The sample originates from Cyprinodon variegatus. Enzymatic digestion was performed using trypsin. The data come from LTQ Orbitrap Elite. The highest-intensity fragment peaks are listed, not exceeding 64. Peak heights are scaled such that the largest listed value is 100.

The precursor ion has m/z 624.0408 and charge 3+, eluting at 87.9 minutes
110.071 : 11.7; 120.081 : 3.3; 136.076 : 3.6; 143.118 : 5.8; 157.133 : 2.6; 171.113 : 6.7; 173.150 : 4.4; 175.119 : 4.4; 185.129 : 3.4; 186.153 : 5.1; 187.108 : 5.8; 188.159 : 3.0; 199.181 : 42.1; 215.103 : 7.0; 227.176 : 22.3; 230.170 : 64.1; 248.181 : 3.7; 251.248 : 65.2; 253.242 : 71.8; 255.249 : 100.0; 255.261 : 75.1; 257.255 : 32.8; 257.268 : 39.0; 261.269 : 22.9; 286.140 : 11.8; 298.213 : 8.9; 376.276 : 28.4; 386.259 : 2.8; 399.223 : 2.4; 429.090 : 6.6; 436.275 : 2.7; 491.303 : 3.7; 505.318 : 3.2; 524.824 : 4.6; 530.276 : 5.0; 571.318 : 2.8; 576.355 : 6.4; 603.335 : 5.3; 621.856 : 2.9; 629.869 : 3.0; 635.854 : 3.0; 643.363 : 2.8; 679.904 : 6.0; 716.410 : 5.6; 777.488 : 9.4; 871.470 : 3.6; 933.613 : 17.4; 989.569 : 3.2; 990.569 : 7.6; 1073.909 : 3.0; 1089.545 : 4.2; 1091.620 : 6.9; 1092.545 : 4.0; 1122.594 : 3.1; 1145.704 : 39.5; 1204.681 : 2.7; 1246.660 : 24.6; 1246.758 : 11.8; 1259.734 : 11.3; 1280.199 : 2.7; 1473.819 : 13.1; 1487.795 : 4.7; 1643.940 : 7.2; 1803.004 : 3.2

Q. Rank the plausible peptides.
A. IIAVDVNPDK[+229.1629]AEK[+229.1629]
Estimated confidence: 0.99

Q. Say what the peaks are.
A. 199.181 -> a2; 227.176 -> b2; 230.170 -> cleaved tag; 286.140 -> int(AVD); 298.213 -> b3; 376.276 -> y1; 399.223 -> int(IAVD); 505.318 -> y2; 524.824 -> y5 2+; 576.355 -> y3; 621.856 -> y7-NH3 2+; 679.904 -> y8 2+; 933.613 -> y4; 1259.734 -> y7; 1473.819 -> y9; 1643.940 -> y11

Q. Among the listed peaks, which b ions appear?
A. b2 and b3.

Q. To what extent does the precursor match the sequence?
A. The computed m/z is 624.0398; the error is therefore +1.5 ppm.

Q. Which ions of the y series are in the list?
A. y1, y2, y3, y4, y5, y7, y8, y9 and y11.